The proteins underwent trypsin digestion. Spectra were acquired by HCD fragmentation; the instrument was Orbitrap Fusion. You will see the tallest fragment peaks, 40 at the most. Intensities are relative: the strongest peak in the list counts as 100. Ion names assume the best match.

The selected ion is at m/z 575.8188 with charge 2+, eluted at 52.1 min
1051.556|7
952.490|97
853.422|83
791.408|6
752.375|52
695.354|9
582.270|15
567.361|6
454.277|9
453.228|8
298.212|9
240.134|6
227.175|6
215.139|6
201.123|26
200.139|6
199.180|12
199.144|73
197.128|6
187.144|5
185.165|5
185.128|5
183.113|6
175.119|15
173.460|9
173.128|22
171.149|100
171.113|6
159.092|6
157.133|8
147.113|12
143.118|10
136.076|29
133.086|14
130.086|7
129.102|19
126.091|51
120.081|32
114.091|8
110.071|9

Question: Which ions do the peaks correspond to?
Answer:
120.081: Imm-F
143.118: internal-GI-CO
171.113: internal-GI
171.149: a2
173.128: internal-VT-CO
175.119: y1
183.113: internal-VT-H2O
199.144: b2
201.123: internal-VT
298.212: b3
453.228: y3
582.270: y4
695.354: y5
752.375: y6
853.422: y7
952.490: y8
1051.556: y9

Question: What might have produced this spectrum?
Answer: {"VVVTGIEMFR": "99%"}

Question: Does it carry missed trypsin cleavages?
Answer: It has none.